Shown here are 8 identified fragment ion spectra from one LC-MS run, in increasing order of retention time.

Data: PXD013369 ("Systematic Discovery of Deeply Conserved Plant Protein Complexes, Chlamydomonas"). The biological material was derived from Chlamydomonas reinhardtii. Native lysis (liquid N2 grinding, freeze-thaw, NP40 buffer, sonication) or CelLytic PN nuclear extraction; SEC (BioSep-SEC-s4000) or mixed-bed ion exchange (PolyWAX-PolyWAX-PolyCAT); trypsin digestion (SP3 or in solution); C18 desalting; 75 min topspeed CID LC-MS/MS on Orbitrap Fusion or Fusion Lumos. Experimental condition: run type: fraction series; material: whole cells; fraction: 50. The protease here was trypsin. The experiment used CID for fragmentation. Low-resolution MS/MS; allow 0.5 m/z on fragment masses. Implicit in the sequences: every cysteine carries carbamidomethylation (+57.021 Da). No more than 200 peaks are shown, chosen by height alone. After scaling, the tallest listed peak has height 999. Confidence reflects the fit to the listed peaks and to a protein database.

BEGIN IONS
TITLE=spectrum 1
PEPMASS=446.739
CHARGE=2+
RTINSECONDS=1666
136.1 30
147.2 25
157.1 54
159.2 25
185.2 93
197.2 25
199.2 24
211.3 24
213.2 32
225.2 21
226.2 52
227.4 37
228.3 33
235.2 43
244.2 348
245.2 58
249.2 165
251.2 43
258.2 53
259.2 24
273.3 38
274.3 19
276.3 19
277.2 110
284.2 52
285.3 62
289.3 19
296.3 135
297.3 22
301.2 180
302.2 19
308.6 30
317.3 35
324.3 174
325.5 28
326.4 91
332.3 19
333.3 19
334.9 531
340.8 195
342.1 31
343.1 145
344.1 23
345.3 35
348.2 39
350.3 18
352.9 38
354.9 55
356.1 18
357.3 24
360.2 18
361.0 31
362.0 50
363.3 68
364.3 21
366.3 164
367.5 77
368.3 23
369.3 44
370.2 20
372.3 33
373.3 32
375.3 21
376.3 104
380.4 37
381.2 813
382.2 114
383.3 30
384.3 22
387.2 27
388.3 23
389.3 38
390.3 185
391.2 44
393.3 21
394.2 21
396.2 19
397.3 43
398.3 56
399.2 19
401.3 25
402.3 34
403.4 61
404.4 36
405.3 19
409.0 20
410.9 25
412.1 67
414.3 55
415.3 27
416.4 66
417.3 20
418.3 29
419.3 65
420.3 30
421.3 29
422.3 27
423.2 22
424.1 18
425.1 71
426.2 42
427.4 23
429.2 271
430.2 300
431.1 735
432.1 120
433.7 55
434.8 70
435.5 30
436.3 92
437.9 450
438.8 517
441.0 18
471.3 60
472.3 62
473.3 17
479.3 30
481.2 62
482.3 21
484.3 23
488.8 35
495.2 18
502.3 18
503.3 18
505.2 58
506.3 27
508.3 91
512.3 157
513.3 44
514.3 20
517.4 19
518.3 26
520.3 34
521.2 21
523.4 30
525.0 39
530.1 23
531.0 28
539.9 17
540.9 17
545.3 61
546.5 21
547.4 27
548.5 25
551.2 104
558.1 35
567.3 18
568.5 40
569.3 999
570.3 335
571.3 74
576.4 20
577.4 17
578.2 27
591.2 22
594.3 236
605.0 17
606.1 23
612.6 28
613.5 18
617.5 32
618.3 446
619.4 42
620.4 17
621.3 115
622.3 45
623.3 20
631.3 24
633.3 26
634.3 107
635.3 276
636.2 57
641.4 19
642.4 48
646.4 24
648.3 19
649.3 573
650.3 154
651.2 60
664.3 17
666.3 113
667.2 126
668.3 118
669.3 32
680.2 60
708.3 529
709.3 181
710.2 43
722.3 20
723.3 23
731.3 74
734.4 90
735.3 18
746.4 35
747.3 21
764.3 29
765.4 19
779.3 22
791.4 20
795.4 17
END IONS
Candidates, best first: {"(-17.03)-QLVGMHPK": 0.99}
Chemical formula: C40H65N11O10S; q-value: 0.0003; Protein match: Elongation factor 3 (CHLRE_04g222700v5, A8ISZ1)
Peak labels: 225.2: b2, 244.2: y2, 296.3: a3, 324.3: b3, 334.9: y6(2+), 381.2: y3 or b4, 437.9: precursor-18(2+), 512.3: y4 or b5, 569.3: y5, 570.3: y5 M+1, 621.3: a6, 631.3: b6-18, 649.3: b6, 650.3: b6 M+1, 746.4: b7, 747.3: b7 M+1

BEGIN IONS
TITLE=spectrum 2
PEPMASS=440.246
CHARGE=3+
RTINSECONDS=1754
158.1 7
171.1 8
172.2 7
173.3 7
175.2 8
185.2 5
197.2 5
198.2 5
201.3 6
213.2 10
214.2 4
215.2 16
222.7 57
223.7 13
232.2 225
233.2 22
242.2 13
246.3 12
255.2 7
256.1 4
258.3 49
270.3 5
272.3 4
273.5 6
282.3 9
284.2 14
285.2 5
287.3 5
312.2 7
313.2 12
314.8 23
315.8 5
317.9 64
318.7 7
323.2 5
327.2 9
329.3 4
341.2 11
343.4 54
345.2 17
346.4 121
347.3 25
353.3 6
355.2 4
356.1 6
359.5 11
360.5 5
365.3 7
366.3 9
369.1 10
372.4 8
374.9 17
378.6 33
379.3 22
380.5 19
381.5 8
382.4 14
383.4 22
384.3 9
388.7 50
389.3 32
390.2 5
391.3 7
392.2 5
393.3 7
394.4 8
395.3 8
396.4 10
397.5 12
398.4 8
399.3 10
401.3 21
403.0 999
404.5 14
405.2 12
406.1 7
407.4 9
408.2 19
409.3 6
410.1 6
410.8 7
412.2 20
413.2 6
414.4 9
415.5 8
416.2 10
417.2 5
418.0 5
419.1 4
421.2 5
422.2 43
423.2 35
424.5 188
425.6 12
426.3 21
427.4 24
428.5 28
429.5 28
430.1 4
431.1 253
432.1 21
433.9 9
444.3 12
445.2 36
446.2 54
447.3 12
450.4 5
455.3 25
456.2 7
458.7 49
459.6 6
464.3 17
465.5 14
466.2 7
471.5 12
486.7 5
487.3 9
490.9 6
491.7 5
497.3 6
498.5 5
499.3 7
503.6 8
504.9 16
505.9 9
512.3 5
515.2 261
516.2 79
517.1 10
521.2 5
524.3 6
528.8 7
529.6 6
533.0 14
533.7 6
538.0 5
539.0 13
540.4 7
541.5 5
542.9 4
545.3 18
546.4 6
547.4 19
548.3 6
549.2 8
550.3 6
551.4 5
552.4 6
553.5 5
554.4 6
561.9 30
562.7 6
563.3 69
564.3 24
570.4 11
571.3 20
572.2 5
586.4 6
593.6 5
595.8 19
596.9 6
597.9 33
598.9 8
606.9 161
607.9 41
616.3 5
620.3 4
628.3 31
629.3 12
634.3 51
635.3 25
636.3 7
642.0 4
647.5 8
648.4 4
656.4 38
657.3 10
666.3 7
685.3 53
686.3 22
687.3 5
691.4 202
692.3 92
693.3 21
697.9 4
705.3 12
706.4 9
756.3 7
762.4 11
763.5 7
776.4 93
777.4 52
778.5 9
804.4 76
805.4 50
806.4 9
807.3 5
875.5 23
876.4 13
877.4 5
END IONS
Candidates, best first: {"HVGVAVAGLAPDGR": 0.99}
Chemical formula: C57H95N19O17; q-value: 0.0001; Protein match: Proteasome subunit alpha type-3 (CHLRE_14g619550v5, A8HP17)
Peak labels: 232.2: y2, 346.4: b8(2+), 403.0: b9(2+), 446.2: b5-18, 447.3: b5-18 M+1, 515.2: y5, 516.2: y5 M+1, 563.3: b6, 564.3: b6 M+1, 628.3: y6, 629.3: y6 M+1, 634.3: b7, 635.3: b7 M+1, 685.3: y7, 686.3: y7 M+1, 691.4: b8, 692.3: b8 M+1, 776.4: a9, 804.4: b9, 805.4: b9 M+1, 875.5: b10, 876.4: b10 M+1

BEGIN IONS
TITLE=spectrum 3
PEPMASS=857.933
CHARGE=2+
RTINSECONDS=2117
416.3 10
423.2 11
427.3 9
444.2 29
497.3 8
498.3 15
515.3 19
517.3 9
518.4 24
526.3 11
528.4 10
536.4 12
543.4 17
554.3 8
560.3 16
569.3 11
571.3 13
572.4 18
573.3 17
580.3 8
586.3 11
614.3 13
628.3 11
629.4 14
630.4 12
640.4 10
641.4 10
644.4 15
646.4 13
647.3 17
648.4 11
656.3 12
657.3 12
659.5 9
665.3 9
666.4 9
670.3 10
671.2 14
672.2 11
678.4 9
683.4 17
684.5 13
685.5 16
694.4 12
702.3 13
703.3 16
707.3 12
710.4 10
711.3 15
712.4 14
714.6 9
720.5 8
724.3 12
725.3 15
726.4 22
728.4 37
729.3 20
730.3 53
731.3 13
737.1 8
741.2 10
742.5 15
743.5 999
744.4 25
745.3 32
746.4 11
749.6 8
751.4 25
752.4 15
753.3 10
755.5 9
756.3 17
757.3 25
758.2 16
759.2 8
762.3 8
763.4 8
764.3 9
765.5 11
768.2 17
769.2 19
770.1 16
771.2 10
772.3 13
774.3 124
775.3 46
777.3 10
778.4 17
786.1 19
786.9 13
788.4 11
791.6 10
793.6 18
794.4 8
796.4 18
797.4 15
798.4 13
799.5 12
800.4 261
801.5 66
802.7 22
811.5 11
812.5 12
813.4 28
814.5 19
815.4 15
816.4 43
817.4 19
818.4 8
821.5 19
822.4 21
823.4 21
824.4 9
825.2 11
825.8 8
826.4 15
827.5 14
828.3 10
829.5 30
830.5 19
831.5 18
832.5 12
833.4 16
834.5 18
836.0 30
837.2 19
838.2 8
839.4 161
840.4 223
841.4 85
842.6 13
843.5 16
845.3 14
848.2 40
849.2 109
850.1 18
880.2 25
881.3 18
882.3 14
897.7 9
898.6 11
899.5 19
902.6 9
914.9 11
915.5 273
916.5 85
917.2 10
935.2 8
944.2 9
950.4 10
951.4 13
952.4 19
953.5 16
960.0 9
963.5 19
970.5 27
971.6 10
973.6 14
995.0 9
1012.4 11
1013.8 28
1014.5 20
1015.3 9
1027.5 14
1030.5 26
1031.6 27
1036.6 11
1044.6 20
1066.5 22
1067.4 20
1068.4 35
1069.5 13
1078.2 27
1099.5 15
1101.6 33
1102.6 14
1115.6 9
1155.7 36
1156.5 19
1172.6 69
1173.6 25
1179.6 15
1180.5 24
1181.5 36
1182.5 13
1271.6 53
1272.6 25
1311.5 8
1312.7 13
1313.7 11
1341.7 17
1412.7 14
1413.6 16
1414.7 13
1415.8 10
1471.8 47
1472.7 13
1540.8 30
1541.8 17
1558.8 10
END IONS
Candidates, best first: {"SRAEVAADVAGQWAQR": 0.99}
Chemical formula: C72H115N25O24; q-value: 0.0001; Protein match: NUA/TPR/MLP1-2-like domain-containing protein (CHLRE_11g468356v5, A0A2K3D847)
Peak labels: 444.2: b4, 728.4: y6-17, 729.3: y6-17 M+1, 745.3: y6, 746.4: y6 M+1, 800.4: b8, 801.5: b8 M+1, 816.4: y7, 817.4: y7 M+1, 849.2: precursor-18(2+), 915.5: y8, 916.5: y8 M+1, 970.5: b10, 971.6: b10 M+1, 1030.5: y9, 1101.6: y10, 1102.6: y10 M+1, 1172.6: y11, 1173.6: y11 M+1, 1271.6: y12, 1272.6: y12 M+1, 1471.8: y14, 1472.7: y14 M+1, 1540.8: b15, 1541.8: b15 M+1

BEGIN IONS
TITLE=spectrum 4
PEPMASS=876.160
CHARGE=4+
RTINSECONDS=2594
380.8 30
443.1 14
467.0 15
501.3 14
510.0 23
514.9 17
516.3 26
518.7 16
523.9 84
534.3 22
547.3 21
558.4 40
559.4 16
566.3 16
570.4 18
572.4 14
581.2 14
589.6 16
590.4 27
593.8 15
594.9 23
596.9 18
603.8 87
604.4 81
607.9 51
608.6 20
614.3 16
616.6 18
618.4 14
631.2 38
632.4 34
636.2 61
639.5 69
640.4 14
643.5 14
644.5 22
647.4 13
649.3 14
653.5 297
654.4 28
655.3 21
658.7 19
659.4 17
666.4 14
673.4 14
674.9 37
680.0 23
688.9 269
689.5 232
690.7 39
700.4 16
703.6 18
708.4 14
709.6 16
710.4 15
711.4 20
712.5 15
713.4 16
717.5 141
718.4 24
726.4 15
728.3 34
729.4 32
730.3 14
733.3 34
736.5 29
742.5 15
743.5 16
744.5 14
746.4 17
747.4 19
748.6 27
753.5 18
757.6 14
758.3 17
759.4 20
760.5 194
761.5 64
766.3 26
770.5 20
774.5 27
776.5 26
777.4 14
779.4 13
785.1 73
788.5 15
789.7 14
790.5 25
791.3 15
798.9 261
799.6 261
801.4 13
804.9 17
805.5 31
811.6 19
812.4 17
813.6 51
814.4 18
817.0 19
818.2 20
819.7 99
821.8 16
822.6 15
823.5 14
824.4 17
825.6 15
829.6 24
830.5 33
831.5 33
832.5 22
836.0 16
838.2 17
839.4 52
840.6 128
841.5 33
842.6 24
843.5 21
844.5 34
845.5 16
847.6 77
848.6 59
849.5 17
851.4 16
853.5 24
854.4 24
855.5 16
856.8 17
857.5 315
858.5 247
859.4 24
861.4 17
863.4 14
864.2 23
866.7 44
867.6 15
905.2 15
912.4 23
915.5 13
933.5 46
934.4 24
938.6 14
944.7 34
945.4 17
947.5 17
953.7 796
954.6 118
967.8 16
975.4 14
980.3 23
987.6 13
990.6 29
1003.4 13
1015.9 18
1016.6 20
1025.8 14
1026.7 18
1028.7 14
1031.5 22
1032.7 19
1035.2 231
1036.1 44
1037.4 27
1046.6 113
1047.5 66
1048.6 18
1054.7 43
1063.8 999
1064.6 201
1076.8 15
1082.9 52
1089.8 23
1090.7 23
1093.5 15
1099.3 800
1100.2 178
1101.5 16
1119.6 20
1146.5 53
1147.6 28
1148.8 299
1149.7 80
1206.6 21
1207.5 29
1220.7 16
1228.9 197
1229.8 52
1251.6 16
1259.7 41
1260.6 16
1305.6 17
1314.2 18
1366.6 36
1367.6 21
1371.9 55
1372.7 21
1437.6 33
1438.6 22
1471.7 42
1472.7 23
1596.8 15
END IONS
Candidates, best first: {"KQHGDYFGICVAGYPEAHPDGIVDDPEQMKK": 0.99}
Chemical formula: C154H229N41O49S2; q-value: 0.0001; Protein match: methylenetetrahydrofolate reductase (NADH) (CHLRE_10g433600v5, A0A2K3DA10)
Peak labels: 523.9: b9(2+), 534.3: y4, 603.8: b10(2+) or y16(3+), 653.5: b11(2+), 688.9: b12(2+), 717.5: b13(2+), 760.5: y6, 761.5: y6 M+1, 798.9: b14(2+), 819.7: y22(3+), 840.6: y15(2+), 857.5: y23(3+) or y7-18, 933.5: b8, 934.4: b8 M+1, 953.7: y17(2+), 1035.2: y18(2+), 1046.6: b9, 1047.5: b9 M+1, 1063.8: y19(2+), 1099.3: y20(2+), 1148.8: y21(2+), 1206.6: b10, 1228.9: y22(2+), 1259.7: y11, 1260.6: y11 M+1, 1471.7: y13, 1472.7: y13 M+1

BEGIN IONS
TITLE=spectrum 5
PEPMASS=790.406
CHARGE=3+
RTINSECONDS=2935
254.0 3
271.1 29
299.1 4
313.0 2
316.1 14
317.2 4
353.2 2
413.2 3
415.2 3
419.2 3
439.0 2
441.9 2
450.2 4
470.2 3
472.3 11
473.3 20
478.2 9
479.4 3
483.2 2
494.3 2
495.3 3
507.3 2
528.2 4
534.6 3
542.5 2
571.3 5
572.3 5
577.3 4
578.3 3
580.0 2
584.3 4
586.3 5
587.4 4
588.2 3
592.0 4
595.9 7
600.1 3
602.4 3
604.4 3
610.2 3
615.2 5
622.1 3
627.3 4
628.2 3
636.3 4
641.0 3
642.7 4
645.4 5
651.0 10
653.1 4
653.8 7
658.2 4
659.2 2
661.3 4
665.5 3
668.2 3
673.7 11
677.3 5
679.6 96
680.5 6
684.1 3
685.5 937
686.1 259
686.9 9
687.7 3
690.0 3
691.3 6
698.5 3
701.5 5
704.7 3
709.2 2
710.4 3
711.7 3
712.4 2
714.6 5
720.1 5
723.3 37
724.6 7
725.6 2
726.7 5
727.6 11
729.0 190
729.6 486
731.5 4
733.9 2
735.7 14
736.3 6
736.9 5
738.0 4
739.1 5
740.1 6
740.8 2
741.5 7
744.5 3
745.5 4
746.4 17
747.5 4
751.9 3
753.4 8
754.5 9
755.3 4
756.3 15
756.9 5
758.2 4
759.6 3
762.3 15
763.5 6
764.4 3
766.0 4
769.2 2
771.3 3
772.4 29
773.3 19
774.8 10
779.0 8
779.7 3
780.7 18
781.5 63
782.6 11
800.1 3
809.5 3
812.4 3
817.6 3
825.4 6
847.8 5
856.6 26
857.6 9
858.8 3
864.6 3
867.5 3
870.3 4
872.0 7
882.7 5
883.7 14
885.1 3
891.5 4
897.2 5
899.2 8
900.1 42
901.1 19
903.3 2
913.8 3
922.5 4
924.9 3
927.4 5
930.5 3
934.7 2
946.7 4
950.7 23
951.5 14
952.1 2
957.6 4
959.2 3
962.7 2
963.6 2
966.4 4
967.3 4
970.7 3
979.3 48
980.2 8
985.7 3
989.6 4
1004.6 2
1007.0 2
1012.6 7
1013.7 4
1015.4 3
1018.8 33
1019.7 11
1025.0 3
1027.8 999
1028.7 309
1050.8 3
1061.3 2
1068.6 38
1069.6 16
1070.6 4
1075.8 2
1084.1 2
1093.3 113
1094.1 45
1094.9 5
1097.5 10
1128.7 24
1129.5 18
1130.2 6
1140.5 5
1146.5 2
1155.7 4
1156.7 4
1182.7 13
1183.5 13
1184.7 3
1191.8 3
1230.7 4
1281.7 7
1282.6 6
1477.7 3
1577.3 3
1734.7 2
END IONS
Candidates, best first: {"IAMPGTSLQLGASQDNAHVGVFR": 0.90}
Chemical formula: C102H165N31O32S; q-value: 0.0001; Protein match: Uncharacterized protein (CHLRE_07g352000v5, A0A2K3DLE7)
Peak labels: 679.6: y13(2+), 685.5: y20(3+), 723.3: y21-18(3+), 729.0: y21(3+), 856.6: y16(2+), 900.1: y17(2+), 950.7: y18(2+), 979.3: y19(2+), 1018.8: y20-18(2+), 1027.8: y20(2+), 1093.3: y21(2+), 1128.7: y22(2+)

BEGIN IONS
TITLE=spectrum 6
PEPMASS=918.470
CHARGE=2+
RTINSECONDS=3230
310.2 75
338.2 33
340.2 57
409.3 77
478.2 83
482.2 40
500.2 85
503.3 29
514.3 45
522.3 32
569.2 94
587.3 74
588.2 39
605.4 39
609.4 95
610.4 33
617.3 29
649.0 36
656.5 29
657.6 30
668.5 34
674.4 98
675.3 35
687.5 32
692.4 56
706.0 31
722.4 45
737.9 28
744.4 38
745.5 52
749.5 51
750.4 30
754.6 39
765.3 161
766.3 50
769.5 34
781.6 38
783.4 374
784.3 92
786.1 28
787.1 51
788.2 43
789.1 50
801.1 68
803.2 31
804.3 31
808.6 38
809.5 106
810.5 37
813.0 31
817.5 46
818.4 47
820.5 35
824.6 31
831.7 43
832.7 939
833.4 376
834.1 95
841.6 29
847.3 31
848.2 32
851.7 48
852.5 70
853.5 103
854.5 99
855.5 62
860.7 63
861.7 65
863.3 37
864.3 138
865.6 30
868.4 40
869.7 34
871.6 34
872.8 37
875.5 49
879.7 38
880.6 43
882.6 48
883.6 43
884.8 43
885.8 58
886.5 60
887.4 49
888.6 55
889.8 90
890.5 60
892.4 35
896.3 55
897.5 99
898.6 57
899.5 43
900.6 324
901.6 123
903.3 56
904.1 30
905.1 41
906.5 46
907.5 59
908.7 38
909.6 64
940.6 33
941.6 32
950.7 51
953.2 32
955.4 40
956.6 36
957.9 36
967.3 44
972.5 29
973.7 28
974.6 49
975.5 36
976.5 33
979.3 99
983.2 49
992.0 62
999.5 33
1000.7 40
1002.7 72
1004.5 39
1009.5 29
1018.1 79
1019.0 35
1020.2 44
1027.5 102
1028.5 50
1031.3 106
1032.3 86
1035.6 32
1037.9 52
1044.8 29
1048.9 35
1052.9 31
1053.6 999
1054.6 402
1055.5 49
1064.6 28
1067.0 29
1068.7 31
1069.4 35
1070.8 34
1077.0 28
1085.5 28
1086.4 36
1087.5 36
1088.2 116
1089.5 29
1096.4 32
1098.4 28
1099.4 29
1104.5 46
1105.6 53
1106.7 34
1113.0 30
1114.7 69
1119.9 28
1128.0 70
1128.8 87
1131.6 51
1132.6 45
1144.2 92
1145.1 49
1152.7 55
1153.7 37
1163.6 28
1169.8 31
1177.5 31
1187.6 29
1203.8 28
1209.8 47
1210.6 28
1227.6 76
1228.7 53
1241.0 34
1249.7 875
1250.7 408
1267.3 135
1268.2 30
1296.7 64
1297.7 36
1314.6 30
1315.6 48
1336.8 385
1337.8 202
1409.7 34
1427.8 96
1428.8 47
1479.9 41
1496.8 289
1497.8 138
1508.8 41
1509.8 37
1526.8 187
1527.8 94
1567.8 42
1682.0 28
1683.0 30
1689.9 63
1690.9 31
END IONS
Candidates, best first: {"GPGGACSPVPFSLSLVYK": 0.99}
Chemical formula: C84H130N20O24S; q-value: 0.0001; Protein match: Alpha-2-macroglobulin domain-containing protein (CHLRE_16g677205v5, A0A2K3CVV5)
Peak labels: 310.2: y2, 340.2: b5, 409.3: y3, 482.2: b6-18, 500.2: b6, 522.3: y4, 569.2: b7-18, 587.3: b7, 609.4: y5, 610.4: y5 M+1, 722.4: y6, 765.3: b9-18, 766.3: b9-18 M+1, 783.4: b9, 784.3: b9 M+1, 809.5: y7, 810.5: y7 M+1, 832.7: y16-18(2+), 1027.5: b11, 1028.5: b11 M+1, 1035.6: y9-18, 1053.6: y9, 1054.6: y9 M+1, 1152.7: y10, 1153.7: y10 M+1, 1227.6: b13, 1228.7: b13 M+1, 1249.7: y11, 1250.7: y11 M+1, 1314.6: b14, 1336.8: y12, 1337.8: y12 M+1, 1409.7: b15-18, 1427.8: b15, 1428.8: b15 M+1, 1496.8: y13, 1497.8: y13 M+1, 1526.8: b16, 1527.8: b16 M+1, 1689.9: b17, 1690.9: b17 M+1

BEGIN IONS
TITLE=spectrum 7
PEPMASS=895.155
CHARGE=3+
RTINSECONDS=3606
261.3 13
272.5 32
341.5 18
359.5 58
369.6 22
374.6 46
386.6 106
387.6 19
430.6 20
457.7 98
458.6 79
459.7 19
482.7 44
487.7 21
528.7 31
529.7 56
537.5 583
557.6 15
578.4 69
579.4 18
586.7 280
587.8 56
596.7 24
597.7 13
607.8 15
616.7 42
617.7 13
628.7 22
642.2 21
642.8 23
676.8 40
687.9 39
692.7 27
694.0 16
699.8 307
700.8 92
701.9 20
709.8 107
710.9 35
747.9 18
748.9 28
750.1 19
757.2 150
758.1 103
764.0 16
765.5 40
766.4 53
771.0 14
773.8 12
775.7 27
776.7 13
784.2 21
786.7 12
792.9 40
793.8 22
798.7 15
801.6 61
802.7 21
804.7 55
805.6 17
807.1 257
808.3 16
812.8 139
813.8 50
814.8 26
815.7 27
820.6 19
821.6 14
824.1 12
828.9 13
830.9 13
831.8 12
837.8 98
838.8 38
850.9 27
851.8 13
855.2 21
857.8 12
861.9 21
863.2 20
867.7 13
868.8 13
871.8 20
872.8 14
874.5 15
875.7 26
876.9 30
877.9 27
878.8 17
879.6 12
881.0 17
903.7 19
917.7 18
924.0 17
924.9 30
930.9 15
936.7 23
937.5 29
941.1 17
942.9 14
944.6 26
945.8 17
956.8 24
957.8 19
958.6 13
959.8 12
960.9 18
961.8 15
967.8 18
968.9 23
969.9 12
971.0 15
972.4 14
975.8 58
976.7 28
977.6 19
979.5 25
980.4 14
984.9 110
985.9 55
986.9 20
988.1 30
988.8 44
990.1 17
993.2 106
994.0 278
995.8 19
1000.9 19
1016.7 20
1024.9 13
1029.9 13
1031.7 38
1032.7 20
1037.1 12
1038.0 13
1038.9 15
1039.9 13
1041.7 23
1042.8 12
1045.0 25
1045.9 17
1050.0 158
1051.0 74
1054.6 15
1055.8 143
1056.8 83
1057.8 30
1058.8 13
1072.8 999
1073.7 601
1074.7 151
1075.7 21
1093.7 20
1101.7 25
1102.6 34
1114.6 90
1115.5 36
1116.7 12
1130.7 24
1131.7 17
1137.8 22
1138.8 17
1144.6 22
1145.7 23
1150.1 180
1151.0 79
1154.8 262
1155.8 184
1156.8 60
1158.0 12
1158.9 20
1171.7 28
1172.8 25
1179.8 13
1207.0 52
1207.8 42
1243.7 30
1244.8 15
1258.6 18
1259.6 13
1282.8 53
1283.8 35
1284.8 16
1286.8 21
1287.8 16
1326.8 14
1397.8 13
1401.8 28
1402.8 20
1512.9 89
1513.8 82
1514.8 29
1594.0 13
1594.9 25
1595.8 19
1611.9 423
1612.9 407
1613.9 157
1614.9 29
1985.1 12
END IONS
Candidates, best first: {"VVGLINIQFAVQDDVPYIIEANPR": 0.99}
Chemical formula: C123H195N31O36; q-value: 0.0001; Protein match: Carbamoyl phosphate synthase arginine-specific large chain, chloroplastic (CHLRE_08g358580v5, A0A2K3DGA4)
Peak labels: 272.5: y2, 369.6: b4, 386.6: y3, 387.6: y3 M+1, 457.7: y4, 482.7: b5, 586.7: y5 or y10(2+), 596.7: b6, 642.2: b12(2+), 699.8: y6 or b13(2+), 709.8: b7, 710.9: b7 M+1, 812.8: y7, 813.8: y7 M+1, 837.8: b8, 838.8: b8 M+1, 850.9: y15(2+), 855.2: b16(2+), 936.7: b17(2+), 975.8: y8, 976.7: y8 M+1, 984.9: b9, 985.9: b9 M+1, 993.2: b18(2+), 1045.0: y18(2+), 1050.0: b19(2+), 1055.8: b10 or y9-17, 1072.8: y9, 1073.7: y9 M+1, 1114.6: b20(2+), 1150.1: b21(2+), 1154.8: b11 or y10-17, 1512.9: b14 or y13-17, 1611.9: b15, 1612.9: b15 M+1

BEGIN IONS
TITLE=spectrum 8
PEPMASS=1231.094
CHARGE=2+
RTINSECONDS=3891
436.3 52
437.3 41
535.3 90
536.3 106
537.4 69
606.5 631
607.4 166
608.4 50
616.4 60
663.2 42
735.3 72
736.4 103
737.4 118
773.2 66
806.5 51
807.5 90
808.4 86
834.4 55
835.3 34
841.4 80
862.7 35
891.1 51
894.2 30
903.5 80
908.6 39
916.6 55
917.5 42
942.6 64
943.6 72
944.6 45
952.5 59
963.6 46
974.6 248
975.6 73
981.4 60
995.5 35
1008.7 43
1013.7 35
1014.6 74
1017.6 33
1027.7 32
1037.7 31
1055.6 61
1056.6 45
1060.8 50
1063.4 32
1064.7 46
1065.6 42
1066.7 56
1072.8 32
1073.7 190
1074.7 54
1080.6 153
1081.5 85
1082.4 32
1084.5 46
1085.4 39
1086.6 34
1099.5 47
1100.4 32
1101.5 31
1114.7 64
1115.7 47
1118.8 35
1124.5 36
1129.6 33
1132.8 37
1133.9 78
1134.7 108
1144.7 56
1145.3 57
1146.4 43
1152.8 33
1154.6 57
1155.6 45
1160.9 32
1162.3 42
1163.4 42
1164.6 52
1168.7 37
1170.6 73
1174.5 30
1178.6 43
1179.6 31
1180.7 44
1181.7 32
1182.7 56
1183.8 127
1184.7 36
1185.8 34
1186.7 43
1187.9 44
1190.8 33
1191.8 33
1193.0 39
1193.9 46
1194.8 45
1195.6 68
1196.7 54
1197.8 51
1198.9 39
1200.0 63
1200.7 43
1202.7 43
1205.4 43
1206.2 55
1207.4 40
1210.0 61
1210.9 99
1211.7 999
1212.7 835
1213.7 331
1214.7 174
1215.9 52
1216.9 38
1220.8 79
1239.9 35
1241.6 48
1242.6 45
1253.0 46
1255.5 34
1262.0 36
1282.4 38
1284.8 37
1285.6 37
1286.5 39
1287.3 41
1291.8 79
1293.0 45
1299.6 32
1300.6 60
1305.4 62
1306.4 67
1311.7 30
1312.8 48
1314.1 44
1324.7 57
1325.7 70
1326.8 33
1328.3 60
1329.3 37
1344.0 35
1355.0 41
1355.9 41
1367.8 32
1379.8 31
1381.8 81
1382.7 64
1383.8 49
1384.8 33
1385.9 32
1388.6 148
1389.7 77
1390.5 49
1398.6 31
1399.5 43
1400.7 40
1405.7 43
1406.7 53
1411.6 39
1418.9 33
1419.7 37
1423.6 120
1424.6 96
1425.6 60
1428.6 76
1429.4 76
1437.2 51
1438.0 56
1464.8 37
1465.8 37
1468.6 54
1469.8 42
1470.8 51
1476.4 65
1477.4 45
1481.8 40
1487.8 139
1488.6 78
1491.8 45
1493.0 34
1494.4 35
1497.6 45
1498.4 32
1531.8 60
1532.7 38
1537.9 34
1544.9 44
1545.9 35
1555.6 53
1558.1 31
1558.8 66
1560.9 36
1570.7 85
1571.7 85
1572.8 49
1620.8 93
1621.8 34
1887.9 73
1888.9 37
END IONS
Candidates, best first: {"(+42.01)-MEGVDPAVEEAAFVADDVSNIIK": 0.90}
Chemical formula: C107H169N25O39S; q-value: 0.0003; Protein match: Dynein light chain Tctex1 (CHLRE_01g004250v5, O64980)
Peak labels: 737.4: y14-18(2+), 841.4: b8, 903.5: y8, 952.5: b9-18, 974.6: y9, 975.6: y9 M+1, 1055.6: y10-18, 1073.7: y10, 1074.7: y10 M+1, 1099.5: b10, 1100.4: b10 M+1, 1170.6: b11, 1202.7: y11-18, 1220.8: y11, 1241.6: b12, 1242.6: b12 M+1, 1291.8: y12, 1388.6: b13, 1389.7: b13 M+1, 1487.8: b14, 1488.6: b14 M+1, 1491.8: y14, 1558.8: b15, 1620.8: y15, 1621.8: y15 M+1, 1887.9: b18, 1888.9: b18 M+1